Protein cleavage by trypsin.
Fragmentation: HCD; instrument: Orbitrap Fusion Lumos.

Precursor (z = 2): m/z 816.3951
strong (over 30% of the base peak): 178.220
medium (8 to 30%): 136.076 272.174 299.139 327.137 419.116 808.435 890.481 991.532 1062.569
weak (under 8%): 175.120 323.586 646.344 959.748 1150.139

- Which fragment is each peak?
  175.12  y1
272.17  y2
890.48  y7
991.53  y8
1062.57  y9
327.14  b2
299.14  a2
136.08  immonium Y

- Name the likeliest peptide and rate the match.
  YYNEATGGK[GG]YVPR, 99%

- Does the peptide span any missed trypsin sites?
  None present.

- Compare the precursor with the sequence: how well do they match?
  Using the theoretical m/z of 816.3943, one obtains an error of +1.0 ppm.